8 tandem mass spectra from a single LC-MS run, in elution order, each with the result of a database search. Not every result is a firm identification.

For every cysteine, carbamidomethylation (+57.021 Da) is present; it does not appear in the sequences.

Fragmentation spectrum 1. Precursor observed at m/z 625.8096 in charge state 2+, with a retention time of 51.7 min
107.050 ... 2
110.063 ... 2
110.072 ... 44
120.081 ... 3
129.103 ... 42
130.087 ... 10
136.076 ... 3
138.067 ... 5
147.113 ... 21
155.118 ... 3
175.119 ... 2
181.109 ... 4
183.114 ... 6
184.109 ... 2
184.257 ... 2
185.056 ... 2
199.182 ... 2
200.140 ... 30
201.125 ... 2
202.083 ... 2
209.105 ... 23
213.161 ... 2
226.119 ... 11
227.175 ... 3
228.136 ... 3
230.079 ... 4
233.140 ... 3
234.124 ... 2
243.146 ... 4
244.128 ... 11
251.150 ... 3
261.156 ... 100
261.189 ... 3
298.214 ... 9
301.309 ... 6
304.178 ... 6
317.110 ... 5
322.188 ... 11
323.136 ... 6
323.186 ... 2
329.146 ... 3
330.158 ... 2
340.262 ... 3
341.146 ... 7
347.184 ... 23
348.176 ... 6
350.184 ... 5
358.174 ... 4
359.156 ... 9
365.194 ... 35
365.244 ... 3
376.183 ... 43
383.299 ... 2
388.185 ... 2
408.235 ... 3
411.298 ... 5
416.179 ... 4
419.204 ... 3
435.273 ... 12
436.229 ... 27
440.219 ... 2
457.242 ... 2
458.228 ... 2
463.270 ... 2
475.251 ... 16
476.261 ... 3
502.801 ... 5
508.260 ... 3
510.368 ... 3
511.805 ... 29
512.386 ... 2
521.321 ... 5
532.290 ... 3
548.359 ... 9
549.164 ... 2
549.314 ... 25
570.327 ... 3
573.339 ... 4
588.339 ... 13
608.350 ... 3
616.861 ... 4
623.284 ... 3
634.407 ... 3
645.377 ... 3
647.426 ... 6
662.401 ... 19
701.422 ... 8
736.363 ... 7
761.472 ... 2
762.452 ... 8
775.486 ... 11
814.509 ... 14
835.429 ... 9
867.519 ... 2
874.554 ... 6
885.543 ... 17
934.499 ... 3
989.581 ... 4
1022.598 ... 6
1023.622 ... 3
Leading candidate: DSNVVLDTTMR (prob. 50%) or something unlisted (prob. 50%)
Neutral mass: 1249.605 Da
Marked peaks:
m/z 175.119: y1+
m/z 185.056: b2-H2O+
m/z 317.110: b3+
m/z 388.185: a4+
m/z 416.179: b4+
m/z 508.260: y4+
m/z 623.284: y5+
m/z 736.363: y6+
m/z 835.429: y7+
m/z 934.499: y8+

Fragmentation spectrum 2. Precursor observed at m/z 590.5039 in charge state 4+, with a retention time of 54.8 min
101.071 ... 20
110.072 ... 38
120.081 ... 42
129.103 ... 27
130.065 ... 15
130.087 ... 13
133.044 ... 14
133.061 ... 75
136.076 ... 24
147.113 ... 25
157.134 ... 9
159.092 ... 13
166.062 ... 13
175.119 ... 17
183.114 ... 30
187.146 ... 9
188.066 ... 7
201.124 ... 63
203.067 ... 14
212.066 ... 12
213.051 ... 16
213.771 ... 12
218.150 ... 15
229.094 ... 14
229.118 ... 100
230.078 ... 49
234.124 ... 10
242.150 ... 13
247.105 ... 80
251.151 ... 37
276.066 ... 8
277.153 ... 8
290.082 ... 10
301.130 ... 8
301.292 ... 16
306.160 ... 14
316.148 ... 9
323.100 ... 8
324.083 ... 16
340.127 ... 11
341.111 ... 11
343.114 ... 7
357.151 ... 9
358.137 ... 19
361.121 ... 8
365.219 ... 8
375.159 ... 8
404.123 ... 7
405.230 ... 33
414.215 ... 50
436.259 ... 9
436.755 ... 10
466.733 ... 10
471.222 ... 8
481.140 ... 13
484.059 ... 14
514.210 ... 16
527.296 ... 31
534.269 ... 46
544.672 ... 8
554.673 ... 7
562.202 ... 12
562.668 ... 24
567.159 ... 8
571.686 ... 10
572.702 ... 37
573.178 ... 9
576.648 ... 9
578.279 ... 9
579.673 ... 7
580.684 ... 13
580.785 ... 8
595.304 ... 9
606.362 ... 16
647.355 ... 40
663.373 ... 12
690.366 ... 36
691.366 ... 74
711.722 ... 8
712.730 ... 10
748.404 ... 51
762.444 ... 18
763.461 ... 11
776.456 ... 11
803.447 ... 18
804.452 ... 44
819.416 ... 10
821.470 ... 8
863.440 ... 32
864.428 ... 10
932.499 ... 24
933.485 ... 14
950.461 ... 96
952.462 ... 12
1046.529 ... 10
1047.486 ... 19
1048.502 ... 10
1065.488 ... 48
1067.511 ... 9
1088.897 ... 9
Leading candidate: LDPEEEDDSFN[Deamidated]NYEVQSEAK (prob. 30%) or LDPEEEDDSFNN[Deamidated]YEVQSEAK (prob. 10%) or LDPEEEDDSFNNYEVQSEAK isolated at M+1 (prob. 10%) or something unlisted (prob. 50%)
The 1 Da shift has two readings: isotope or deamidation.
Neutral mass: 2357.986 Da
Marked peaks for the leading candidate:
m/z 101.071: imm. Q
m/z 120.081: imm. F
m/z 129.103: y1-H2O+
m/z 130.087: y1-NH3+
m/z 136.076: imm. Y
m/z 147.113: y1+
m/z 201.124: a2+
m/z 218.150: y2+
m/z 229.118: b2+
m/z 1067.511: y9+

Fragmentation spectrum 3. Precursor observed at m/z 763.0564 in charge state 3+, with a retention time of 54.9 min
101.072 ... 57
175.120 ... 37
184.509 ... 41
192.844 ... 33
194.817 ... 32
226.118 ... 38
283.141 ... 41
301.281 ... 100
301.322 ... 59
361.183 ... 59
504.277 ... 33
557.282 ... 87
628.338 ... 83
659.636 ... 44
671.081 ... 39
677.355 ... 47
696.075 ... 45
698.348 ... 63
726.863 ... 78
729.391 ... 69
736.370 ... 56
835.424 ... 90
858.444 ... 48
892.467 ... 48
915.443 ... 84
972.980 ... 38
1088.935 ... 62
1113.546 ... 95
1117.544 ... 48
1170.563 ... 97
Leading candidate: TGPP[Oxidation]GPGGVVGPQGPTGETGPIGER (prob. 20%) or TGPPGP[Oxidation]GGVVGPQGPTGETGPIGER (prob. 20%) or something unlisted (prob. 60%)
Too few site-determining ions to place the modification firmly.
Neutral mass: 2286.147 Da
Marked peaks for the leading candidate:
m/z 101.072: imm. Q
m/z 175.120: y1+
m/z 226.118: int(PQ)
m/z 283.141: int(GPQ)
m/z 361.183: y3+
m/z 557.282: y11++
m/z 628.338: y6+
m/z 698.348: y14++
m/z 726.863: y15++
m/z 729.391: y7+
m/z 736.370: b9+
m/z 835.424: b10+
m/z 858.444: y8+
m/z 892.467: b11+
m/z 915.443: y9+
m/z 1113.546: y11+
m/z 1117.544: b13+
m/z 1170.563: y12+

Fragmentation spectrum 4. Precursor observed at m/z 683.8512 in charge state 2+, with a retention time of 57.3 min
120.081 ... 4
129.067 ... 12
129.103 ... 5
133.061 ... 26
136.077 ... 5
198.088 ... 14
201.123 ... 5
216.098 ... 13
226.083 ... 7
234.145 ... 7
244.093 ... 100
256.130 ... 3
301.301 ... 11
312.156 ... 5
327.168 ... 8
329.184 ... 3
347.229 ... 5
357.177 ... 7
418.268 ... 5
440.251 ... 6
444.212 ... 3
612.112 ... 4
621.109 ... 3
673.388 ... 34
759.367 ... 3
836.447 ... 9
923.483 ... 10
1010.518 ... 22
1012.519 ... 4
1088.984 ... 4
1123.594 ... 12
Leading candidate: N[Deamidated]QLSSYPSAALSK (prob. 80%) or NQ[Deamidated]LSSYPSAALSK (prob. 20%)
Too few site-determining ions to place the modification firmly.
Protein: Chondroadherin (CHAD, O15335)
Neutral mass: 1365.688 Da
Marked peaks for the leading candidate:
m/z 129.103: y1-H2O+
m/z 136.077: imm. Y
m/z 201.123: int(LS)
m/z 216.098: a2+
m/z 226.083: b2-H2O+
m/z 234.145: y2+
m/z 244.093: b2+
m/z 256.130: int(PSA)
m/z 327.168: int(PSAA)
m/z 329.184: a3+
m/z 347.229: y3+
m/z 357.177: b3+
m/z 418.268: y4+
m/z 440.251: int(PSAAL)
m/z 444.212: b4+
m/z 673.388: y7+
m/z 836.447: y8+
m/z 923.483: y9+
m/z 1010.518: y10+
m/z 1123.594: y11+

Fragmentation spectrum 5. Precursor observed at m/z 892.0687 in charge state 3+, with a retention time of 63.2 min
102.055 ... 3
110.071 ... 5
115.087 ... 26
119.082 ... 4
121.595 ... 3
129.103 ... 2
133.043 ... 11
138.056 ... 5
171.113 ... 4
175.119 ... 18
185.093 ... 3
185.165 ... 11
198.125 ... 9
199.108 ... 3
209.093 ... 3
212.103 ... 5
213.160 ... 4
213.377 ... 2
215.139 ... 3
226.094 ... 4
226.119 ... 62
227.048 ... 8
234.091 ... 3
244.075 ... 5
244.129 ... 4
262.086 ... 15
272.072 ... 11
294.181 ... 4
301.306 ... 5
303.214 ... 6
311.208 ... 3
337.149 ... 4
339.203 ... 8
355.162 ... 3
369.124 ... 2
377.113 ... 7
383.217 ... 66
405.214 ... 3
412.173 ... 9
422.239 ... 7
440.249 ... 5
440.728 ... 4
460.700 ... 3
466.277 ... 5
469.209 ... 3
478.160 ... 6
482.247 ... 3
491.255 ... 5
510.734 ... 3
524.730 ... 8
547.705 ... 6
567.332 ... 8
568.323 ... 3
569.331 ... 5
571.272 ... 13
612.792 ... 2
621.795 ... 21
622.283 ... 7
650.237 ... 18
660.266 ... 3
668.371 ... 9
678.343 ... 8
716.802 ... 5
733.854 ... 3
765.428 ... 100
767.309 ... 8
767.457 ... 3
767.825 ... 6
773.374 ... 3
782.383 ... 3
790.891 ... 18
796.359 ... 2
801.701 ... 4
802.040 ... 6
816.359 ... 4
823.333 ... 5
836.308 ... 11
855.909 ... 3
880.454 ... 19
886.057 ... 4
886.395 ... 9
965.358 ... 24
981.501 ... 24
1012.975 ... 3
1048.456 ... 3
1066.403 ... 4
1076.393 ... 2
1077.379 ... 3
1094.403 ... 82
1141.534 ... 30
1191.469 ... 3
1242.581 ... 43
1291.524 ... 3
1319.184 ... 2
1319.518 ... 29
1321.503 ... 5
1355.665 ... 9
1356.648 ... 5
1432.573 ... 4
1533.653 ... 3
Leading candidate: CQ[Ammonia-loss]PSGHWEEPQITCTDPTTYKR (prob. 75%) or something unlisted (prob. 25%)
Neutral mass: 2673.184 Da
Marked peaks:
m/z 102.055: imm. E
m/z 110.071: imm. H
m/z 133.043: a1+
m/z 171.113: int(PT-CO)
m/z 175.119: y1+
m/z 185.093: int(PS)
m/z 198.125: int(PQ-CO)
m/z 199.108: int(PT)
m/z 209.093: int(Q[Ammonia-loss]P)
m/z 215.139: int(IT)
m/z 226.119: int(PQ)
m/z 234.091: int(TC-CO)
m/z 244.075: a2+
m/z 262.086: int(TC)
m/z 272.072: b2+
m/z 303.214: y2+
m/z 337.149: int(EPQ-H2O)
m/z 339.203: int(PQI)
m/z 355.162: int(EPQ)
m/z 369.124: b3+
m/z 377.113: int(CTD)
m/z 383.217: y6++
m/z 440.249: int(PQIT)
m/z 440.728: y7++
m/z 466.277: y3+
m/z 478.160: int(TCTD)
m/z 482.247: y8-H2O++
m/z 491.255: y8++
m/z 547.705: b9++
m/z 567.332: y4+
m/z 571.272: y9++
m/z 612.792: y10-H2O++
m/z 621.795: y10++
m/z 650.237: b6+
m/z 660.266: b11++
m/z 668.371: y5+
m/z 678.343: y11++
m/z 716.802: b12++
m/z 733.854: y12-NH3++
m/z 765.428: y6+
m/z 782.383: y13-NH3++
m/z 790.891: y13++
m/z 880.454: y7+
m/z 886.057: precursor-H2O+++
m/z 886.395: precursor-NH3+++
m/z 965.358: b8+
m/z 981.501: y8+
m/z 1012.975: y16++
m/z 1066.403: a9+
m/z 1076.393: b9-H2O+
m/z 1077.379: b9-NH3+
m/z 1094.403: b9+
m/z 1141.534: y9+
m/z 1242.581: y10+
m/z 1291.524: a11+
m/z 1319.518: b11+
m/z 1355.665: y11+
m/z 1533.653: b13+

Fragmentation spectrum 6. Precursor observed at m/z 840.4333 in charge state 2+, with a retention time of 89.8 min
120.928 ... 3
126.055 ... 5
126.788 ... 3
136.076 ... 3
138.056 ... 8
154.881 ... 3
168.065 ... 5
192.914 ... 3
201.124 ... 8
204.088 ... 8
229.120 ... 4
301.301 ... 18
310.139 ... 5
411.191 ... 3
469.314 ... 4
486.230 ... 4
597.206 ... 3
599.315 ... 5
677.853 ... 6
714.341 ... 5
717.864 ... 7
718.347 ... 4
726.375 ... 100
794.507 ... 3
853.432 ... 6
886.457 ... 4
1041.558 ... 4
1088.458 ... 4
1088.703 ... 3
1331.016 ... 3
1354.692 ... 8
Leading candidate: DLPPDTTLLDLQN[Ammonia-loss]NK (prob. 30%) or DLPPDTTLLDLQNN[Ammonia-loss]K (prob. 30%) or DLPPDTTLLDLQ[Ammonia-loss]NNK (prob. 15%) or something unlisted (prob. 25%)
Too few site-determining ions to place the modification firmly.
Neutral mass: 1678.852 Da
Marked peaks for the leading candidate:
m/z 201.124: a2+
m/z 229.120: b2+
m/z 310.139: int(PPD)
m/z 411.191: int(PPDT)
m/z 486.230: y4+
m/z 599.315: y5+
m/z 677.853: y12++
m/z 714.341: y6+
m/z 717.864: y13-NH3++
m/z 726.375: y13++
m/z 853.432: b8+
m/z 1041.558: y9+
m/z 1354.692: y12+

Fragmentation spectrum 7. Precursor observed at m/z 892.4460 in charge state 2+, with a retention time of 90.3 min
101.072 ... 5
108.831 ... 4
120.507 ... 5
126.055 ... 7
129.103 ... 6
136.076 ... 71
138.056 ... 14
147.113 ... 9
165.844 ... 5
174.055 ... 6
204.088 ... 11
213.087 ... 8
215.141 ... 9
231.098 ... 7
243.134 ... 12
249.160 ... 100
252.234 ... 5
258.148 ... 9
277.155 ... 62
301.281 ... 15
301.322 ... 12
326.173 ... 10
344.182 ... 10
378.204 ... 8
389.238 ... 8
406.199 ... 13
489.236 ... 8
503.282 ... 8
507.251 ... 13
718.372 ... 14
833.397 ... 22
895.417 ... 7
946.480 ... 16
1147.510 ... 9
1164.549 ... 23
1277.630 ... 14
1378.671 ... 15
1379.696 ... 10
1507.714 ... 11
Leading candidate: YLETLW[Dioxidation]LDNTNLEK (prob. 90%)
Modifications: dioxidation on W6
Formula: C80H122N18O28
Theoretical neutral mass: 1782.8676 Da
Protein: Chondroadherin (CHAD, O15335)
Neutral mass: 1782.877 Da
Order taken from the database: Y1-L2, N9-T10, L12-E13
Marked peaks:
m/z 129.103: y1-H2O+
m/z 136.076: imm. Y
m/z 147.113: y1+
m/z 213.087: int(ET-H2O)
m/z 231.098: int(ET)
m/z 243.134: int(LE)
m/z 249.160: a2+
m/z 258.148: y2-H2O+
m/z 277.155: b2+
m/z 344.182: int(LET)
m/z 378.204: a3+
m/z 389.238: y3+
m/z 406.199: b3+
m/z 489.236: b4-H2O+
m/z 503.282: y4+
m/z 507.251: b4+
m/z 718.372: y6+
m/z 833.397: y7+
m/z 946.480: y8+
m/z 1147.510: y9-NH3+
m/z 1164.549: y9+
m/z 1277.630: y10+
m/z 1378.671: y11+
m/z 1507.714: y12+

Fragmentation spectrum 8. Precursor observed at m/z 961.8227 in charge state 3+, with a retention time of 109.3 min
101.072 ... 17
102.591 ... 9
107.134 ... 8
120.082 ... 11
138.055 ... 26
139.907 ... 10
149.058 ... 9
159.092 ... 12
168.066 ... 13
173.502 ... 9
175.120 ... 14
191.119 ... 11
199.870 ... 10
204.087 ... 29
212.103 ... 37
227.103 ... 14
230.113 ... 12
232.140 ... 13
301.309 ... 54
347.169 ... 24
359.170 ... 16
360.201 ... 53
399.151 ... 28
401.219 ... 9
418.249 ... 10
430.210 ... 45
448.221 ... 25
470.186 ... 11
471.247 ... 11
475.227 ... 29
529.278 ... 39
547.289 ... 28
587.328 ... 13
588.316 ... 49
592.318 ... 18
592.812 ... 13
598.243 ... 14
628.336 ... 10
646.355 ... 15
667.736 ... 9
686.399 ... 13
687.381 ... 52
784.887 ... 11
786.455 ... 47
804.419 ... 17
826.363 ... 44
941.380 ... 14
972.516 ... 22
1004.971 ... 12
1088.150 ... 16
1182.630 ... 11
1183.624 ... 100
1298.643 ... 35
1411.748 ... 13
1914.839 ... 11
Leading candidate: AFQTVVLDPEGDAQIDPNWVVLN[Deamidated]QGR isolated at M+1 (prob. 90%)
Modifications: deamidation on N23
Formula: C128H196N34O42
Theoretical neutral mass: 2881.4246 Da
Protein: Cartilage oligomeric matrix protein (COMP, P49747)
Neutral mass: 2882.446 Da (M+1 peak)
Order taken from the database: A1-Q3, L7-D8, P9-Q14, P17-N18
Marked peaks:
m/z 101.072: imm. Q
m/z 120.082: imm. F
m/z 159.092: imm. W
m/z 175.120: y1+
m/z 191.119: a2+
m/z 212.103: int(PN)
m/z 227.103: int(PE)
m/z 230.113: int(QT)
m/z 232.140: y2+
m/z 347.169: b3+
m/z 360.201: y3+
m/z 399.151: int(DPEG)
m/z 430.210: b4-H2O+
m/z 448.221: b4+
m/z 470.186: int(PEGDA)
m/z 475.227: y4+
m/z 529.278: b5-H2O+
m/z 547.289: b5+
m/z 588.316: y5+
m/z 592.318: y10++
m/z 628.336: b6-H2O+
m/z 646.355: b6+
m/z 687.381: y6+
m/z 786.455: y7+
m/z 972.516: y8+
m/z 1004.971: y18++
m/z 1183.624: y10+
m/z 1298.643: y11+
m/z 1411.748: y12+

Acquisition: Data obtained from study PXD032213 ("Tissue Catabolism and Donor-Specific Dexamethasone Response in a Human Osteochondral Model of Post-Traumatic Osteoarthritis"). The material is from Homo sapiens. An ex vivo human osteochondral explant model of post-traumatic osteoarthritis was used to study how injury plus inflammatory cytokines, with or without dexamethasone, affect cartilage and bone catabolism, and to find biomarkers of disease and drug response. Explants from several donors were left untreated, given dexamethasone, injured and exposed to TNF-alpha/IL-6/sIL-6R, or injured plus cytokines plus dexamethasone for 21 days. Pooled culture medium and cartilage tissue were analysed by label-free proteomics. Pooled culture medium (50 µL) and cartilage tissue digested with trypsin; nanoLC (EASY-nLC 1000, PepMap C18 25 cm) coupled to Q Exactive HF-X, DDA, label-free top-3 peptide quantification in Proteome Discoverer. The sample: material: articular cartilage; clinical group: normal (Collins grade 0-1); treatment: no treatment; time: 21 days culture; medium: low-glucose phenol red-free DMEM. Proteins were proteolysed with trypsin. The instrument in this experiment was Q Exactive HF-X; ions were fragmented by HCD.